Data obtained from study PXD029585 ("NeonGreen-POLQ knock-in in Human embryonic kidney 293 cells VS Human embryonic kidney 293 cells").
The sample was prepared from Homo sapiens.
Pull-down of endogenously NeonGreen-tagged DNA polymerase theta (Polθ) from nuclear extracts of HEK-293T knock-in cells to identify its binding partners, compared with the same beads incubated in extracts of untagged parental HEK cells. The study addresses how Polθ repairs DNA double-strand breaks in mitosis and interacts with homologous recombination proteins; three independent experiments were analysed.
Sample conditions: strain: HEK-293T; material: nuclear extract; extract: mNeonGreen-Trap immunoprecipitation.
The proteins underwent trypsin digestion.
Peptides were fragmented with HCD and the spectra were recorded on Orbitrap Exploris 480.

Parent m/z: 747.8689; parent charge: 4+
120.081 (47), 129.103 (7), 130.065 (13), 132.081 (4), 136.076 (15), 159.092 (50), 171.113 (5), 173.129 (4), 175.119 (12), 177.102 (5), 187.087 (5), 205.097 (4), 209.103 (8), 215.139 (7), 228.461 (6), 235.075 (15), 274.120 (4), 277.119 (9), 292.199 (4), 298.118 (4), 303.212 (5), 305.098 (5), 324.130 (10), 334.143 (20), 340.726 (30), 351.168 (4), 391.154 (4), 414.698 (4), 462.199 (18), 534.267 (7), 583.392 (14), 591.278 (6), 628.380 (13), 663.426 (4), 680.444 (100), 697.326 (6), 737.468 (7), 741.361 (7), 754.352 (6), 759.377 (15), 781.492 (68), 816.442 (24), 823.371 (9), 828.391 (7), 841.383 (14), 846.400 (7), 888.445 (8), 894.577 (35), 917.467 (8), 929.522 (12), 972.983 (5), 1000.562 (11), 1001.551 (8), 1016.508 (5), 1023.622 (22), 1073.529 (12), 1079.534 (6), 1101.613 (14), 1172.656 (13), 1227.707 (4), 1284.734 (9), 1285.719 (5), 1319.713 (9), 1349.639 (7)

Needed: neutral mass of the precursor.
Result 2987.446 Da; calc: (m/z − 1.00728) × 4.

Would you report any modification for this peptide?
No, there is none to report.

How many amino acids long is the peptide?
Residues: 27.

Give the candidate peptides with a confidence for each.
AHDPLYGSWQGGVDWFATAIGMPVEKR [99%]

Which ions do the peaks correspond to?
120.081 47 F immonium
129.103 7 n/a
130.065 13 n/a
132.081 4 n/a
136.076 15 Y immonium
159.092 50 W immonium
171.113 5 n/a
173.129 4 n/a
175.119 12 y_1
177.102 5 n/a
187.087 5 n/a
205.097 4 n/a
209.103 8 b_2
215.139 7 n/a
228.461 6 n/a
235.075 15 n/a
274.120 4 n/a
277.119 9 n/a
292.199 4 n/a
298.118 4 n/a
303.212 5 y_2
305.098 5 n/a
324.130 10 b_3
334.143 20 n/a
340.726 30 n/a
351.168 4 n/a
391.154 4 n/a
414.698 4 n/a
462.199 18 n/a
534.267 7 b_5
583.392 14 n/a
591.278 6 n/a
628.380 13 y_5
663.426 4 n/a
680.444 100 n/a
697.326 6 b_6
737.468 7 n/a
741.361 7 n/a
754.352 6 b_7
759.377 15 n/a
781.492 68 n/a
816.442 24 y_7
823.371 9 b_8-H2O
828.391 7 n/a
841.383 14 b_8
846.400 7 n/a
888.445 8 n/a
894.577 35 n/a
917.467 8 y_17²⁺
929.522 12 y_8
972.983 5 y_18-NH3²⁺
1000.562 11 y_9
1001.551 8 n/a
1016.508 5 n/a
1023.622 22 n/a
1073.529 12 n/a
1079.534 6 n/a
1101.613 14 y_10
1172.656 13 y_11
1227.707 4 n/a
1284.734 9 n/a
1285.719 5 n/a
1319.713 9 y_12
1349.639 7 n/a

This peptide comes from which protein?
Major facilitator superfamily domain-containing protein 10 (MFSD10, Q14728), residues 56 to 82.

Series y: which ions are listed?
y1, y2, y5, y7, y8, y9, y10, y11, y12 and y17.

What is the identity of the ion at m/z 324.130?
m/z 324.130 is due to b_3, that is, the first 3 residues (AHD), charge 1+.

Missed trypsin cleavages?
1 found, after K26.